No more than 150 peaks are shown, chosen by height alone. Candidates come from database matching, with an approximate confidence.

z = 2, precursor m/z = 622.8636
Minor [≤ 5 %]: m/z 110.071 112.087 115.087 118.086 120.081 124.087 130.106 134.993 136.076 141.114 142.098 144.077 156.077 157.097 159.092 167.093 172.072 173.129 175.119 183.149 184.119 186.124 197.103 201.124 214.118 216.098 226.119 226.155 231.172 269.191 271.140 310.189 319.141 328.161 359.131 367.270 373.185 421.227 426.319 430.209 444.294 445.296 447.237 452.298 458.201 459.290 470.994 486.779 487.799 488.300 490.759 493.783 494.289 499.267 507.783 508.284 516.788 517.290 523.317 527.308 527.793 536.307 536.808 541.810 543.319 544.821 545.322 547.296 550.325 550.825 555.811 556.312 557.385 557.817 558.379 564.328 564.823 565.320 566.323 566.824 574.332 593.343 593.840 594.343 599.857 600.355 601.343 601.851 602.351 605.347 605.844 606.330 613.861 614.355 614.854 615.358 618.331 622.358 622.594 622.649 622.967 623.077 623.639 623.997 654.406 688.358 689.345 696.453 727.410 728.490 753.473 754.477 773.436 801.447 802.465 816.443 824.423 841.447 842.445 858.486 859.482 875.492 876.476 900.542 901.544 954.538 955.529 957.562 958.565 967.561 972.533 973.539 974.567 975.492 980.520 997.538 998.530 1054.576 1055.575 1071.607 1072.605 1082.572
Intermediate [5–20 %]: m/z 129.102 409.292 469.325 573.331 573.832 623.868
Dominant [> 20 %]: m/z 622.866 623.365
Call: GVNGFGRIGRLV, 99%
Elemental formula: C55H93N19O14; Error: -1.8 ppm; Share of listed intensity explained: 70%; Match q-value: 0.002; Source protein: Glyceraldehyde-3-phosphate dehydrogenase (GAPDH, P04406); Residues: 7-18; Species: Homo sapiens
Assignments: y1 at 118.09, y2 at 231.17, y4 at 444.29, y5 at 557.39, y8(2+) at 459.29, y9(2+) at 487.80, y10(2+) at 544.82, b2 at 157.10, b3 at 271.14, b4 at 328.16, b7 at 688.36, b8 at 801.45, b10(2+) at 507.78, b11(2+) at 564.33, y6-NH3 at 696.45, y7-NH3 at 753.47, y8-NH3 at 900.54, y9-NH3 at 957.56, y10-NH3 at 1071.61, y10-NH3(2+) at 536.31, b5-NH3 at 458.20, b9-NH3 at 841.45, b9-NH3(2+) at 421.23, b10-NH3 at 997.54, b10-NH3(2+) at 499.27, b11-NH3(2+) at 555.81, a2 at 129.10, precursor-H2O(2+) at 613.86, precursor-NH3(2+) at 614.36, precursor(2+) at 622.87, internal-NGF at 319.14, imm. R-NH3 at 112.09, imm. F at 120.08, a2 M+1 at 130.11, y4 M+1 at 445.30, y9(2+) M+1 at 488.30, b10(2+) M+1 at 508.28, y10-NH3(2+) M+1 at 536.81, y10(2+) M+1 at 545.32, b11-NH3(2+) M+1 at 556.31, precursor-NH3(2+) M+1 at 614.85, precursor-NH3(2+) M+2 at 615.36, precursor(2+) M+1 at 623.37, precursor(2+) M+2 at 623.87, y7-NH3 M+1 at 754.48, b9-NH3 M+1 at 842.45, y8-NH3 M+1 at 901.54, y9-NH3 M+1 at 958.57, y10-NH3 M+1 at 1072.61

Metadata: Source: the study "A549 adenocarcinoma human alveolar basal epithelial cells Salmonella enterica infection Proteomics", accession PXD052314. The study's record names Escherichia coli and Homo sapiens. Experimental condition: strain: A549; material: cells. The analysis was done without digesting the sample with a protease. Instrument and fragmentation method: Orbitrap Exploris 480, HCD.